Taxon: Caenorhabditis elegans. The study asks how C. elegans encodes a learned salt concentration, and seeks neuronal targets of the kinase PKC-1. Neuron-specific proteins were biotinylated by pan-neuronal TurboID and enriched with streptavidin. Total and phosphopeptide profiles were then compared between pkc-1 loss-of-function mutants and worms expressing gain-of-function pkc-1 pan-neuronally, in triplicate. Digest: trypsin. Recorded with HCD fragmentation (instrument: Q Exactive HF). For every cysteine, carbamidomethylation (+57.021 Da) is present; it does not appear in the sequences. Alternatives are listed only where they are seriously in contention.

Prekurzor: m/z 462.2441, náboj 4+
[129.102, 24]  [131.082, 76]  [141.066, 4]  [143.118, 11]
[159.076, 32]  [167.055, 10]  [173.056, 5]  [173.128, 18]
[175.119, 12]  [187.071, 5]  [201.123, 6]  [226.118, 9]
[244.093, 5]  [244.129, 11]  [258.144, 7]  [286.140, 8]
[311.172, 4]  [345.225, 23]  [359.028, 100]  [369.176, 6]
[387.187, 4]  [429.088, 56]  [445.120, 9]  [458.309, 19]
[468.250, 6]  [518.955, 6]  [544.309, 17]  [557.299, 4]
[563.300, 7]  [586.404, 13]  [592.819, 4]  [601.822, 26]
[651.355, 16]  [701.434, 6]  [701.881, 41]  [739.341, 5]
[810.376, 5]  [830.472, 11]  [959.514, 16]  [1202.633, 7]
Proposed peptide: SADGLTVDKEEDKLGIR
Estimated confidence: 0.99
Molecular formula: C77H132N22O30
Monoisotopic mass: 1844.9480 Da
Error: -0.4 ppm
From protein: Short/branched chain specific acyl-CoA dehydrogenase, mitochondrial (acdh-1, H2KZG6)
Residues: 231-247
Interpreted peaks: 131.08 a2 | 141.07 b2-H2O | 159.08 b2 | 173.06 int. DG | 173.13 int. TV-CO | 175.12 y1 | 187.07 int. AD | 201.12 int. TV | 244.09 int. ADG | 244.13 int. DK | 258.14 int. KE | 286.14 int. DGL | 345.23 y3 | 369.18 int. KEE-H2O | 387.19 int. KEE | 458.31 y4 | 544.31 y9^2+ | 563.30 y15^3+ | 586.40 y5 | 592.82 y10-H2O^2+ | 601.82 y10^2+ | 651.36 y11^2+ | 701.43 y6 | 701.88 y12^2+ | 830.47 y7 | 959.51 y8 | 1202.63 y10